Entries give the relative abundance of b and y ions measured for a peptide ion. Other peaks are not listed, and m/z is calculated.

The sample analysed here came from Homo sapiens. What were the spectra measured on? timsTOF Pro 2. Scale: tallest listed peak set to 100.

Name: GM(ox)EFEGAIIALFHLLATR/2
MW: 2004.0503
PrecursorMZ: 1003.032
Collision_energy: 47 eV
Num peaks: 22
334.107 75 b3
347.204 82 y3
460.288 60 y4
481.175 26 b4
573.372 100 y5
610.218 70 b5
667.239 40 b6
710.431 32 y6
738.276 26 b7
851.360 29 b8
857.499 27 y7
970.583 32 y8
1035.482 60 b10
1041.620 52 y9
1148.566 27 b11
1154.704 50 y10
1267.788 45 y11
1295.634 48 b12
1338.826 50 y12
1395.847 12 y13
1432.693 13 b13
1524.890 51 y14

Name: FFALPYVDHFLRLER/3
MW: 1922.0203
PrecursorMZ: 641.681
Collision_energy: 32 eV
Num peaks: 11
295.144 9 b2
366.181 23 b3
417.246 9 y3
479.265 9 b4
485.783 100 y7++
592.830 56 y9++
674.362 51 y10++
722.888 84 y11++
810.440 9 b13++
814.949 41 y13++
888.483 30 y14++

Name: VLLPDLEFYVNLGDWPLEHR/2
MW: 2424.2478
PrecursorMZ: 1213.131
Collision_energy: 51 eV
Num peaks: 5
312.178 84 y2
554.305 100 y4
651.357 98 y5
927.519 100 b8
1645.812 22 y13

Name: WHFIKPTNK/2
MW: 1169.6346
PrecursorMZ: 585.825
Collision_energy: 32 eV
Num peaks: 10
261.156 52 y2
324.146 88 b2
459.256 100 y4
471.214 48 b3
584.298 52 b4
587.351 14 y5
700.435 86 y6
847.504 86 y7
910.493 96 b7
984.562 18 y8

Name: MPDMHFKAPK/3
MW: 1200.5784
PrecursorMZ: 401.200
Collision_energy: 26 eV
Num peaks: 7
244.166 34 y2
315.203 29 y3
344.127 19 b3
443.298 76 y4
590.366 88 y5
727.425 100 y6
973.492 51 y8